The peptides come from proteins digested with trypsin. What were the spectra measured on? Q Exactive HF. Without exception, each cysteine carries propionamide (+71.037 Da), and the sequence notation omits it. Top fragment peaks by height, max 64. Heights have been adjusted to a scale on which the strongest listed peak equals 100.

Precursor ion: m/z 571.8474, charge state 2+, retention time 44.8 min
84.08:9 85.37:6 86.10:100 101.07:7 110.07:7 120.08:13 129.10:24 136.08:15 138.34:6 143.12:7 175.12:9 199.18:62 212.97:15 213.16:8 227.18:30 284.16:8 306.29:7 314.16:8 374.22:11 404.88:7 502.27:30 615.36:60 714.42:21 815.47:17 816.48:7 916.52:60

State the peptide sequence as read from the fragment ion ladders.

For precursor m/z 571.8474 and charge 2+: neutral mass 1141.680 Da.

Beginning at water plus a proton (19.018), read the y ions from the C-terminus:
y1 175.12: +156.10 = R
y3 374.22: +199.10 = a gap (could be A + Q, in either order)
y4 502.27: +128.05 = Q
y5 615.36: +113.09 = L/I
y6 714.42: +99.06 = V
y7 815.47: +101.05 = T
y8 916.52: +101.05 = T
Beyond the last y ion, up to the whole peptide (MH+): 226.17 = maybe L/I + L/I

From these steps alone: [226.17]TTVLQ[199.10]R. L is written for L/I.

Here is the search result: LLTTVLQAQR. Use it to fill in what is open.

LL weighs 226.168, for the gap of 226.17.
AQ weighs 199.096, for the gap of 199.10.
The peptide's calculated mass is 1141.682 Da.

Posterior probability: 99%
Labelled peaks: y1 = 175.12; y3 = 374.22; y4 = 502.27; y5 = 615.36; y6 = 714.42; y7 = 815.47; y8 = 916.52; b2 = 227.18; a2 = 199.18; internal-VL = 213.16; imm. L/I = 86.10; imm. Q = 101.07